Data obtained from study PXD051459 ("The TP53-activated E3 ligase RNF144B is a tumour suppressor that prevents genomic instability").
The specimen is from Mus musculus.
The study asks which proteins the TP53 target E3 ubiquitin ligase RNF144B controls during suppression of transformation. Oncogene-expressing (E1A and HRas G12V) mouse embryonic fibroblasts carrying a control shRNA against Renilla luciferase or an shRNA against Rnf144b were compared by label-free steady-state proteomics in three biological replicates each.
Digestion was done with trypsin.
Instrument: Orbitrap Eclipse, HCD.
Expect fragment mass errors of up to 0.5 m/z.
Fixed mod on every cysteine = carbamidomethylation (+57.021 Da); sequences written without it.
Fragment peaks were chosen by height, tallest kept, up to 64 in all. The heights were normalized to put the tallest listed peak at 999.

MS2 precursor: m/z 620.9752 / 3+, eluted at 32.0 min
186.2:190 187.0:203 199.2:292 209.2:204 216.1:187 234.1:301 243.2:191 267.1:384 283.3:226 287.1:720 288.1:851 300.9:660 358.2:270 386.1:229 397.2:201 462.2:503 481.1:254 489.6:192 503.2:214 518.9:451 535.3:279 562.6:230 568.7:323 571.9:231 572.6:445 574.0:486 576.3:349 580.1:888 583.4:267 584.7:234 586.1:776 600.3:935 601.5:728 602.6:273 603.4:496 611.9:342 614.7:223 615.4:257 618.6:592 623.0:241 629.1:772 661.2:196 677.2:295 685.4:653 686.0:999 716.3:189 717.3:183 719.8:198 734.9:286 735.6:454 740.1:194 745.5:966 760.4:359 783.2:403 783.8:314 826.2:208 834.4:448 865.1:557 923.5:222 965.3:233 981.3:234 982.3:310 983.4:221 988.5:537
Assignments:
y_5 603.4
y_14++ 745.5
b_2 +Q[Deamidated]L 243.2
b_10 988.5
precursor-H2O+++ 615.4
Rank 1: Q[Deamidated]LEGGDTQGTNRVLSER
Reliability: low
Other candidates: QLEGGDTQGTNRVLSER picked at isotope +1 [very low]; QLEGGDTQGTN[Deamidated]RVLSER [very low]; QLEGGDTQGTNR[Deamidated]VLSER [very low]
Observed mass: 1859.904 Da